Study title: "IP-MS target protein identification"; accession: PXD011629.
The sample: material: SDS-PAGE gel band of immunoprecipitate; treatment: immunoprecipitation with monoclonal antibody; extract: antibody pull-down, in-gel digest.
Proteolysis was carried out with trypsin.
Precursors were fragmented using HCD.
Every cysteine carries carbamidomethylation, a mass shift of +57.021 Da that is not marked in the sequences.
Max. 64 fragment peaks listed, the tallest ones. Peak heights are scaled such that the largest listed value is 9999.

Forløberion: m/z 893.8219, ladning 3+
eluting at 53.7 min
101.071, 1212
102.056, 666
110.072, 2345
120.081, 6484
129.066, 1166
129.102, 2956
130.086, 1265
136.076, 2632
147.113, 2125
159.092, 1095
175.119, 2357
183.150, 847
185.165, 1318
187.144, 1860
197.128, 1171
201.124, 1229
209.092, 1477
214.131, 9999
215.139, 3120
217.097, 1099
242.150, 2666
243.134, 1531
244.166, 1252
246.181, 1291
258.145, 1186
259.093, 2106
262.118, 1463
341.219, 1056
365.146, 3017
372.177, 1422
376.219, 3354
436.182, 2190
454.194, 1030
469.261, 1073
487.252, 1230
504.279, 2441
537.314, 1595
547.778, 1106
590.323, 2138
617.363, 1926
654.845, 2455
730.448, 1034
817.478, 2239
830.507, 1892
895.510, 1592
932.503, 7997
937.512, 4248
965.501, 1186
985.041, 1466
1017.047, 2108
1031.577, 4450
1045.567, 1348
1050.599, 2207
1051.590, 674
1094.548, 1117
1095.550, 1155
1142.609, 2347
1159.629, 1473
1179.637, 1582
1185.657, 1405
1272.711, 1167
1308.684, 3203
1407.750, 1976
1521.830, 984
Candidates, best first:
#1 LTPRPTAAELEEVLQVN(deam)SLIQTQK (99%)
Modified residues: deamidation on N17
Share of listed intensity explained: 56%
Backbone bonds with an ion: 15 of 23
From protein: Extended synaptotagmin-1 (ESYT1, Q9BSJ8)
Residues: 768-791
Measured neutral mass: 2678.444 Da
Labelled peaks: 147.11 y1 +K, 376.22 y3 +TQ, 504.28 y4 +Q, 617.36 y5 +I, 730.45 y6 +L, 817.48 y7 +S, 932.50 y8 +N(deam), 1031.58 y9 +V, 1159.63 y10 +Q, 1272.71 y11 +L, 215.14 b2 +LT, 937.51 b9, 469.26 b9 2+, 1050.60 b10 +L, 1179.64 b11 +E, 590.32 b11 2+, 1308.68 b12 +E, 654.85 b12 2+, 1407.75 b13 +V, 129.10 y1-H2O, 130.09 y1-NH3, 258.15 y2-NH3, 487.25 y4-NH3, 1142.61 y10-NH3, 197.13 b2-H2O, 187.14 a2, 201.12 internal SL, 242.15 internal LQ, 243.13 internal EL, 259.09 internal EE, 341.22 internal VLQ, 372.18 internal ELE, 101.07 immonium Q, 102.06 immonium E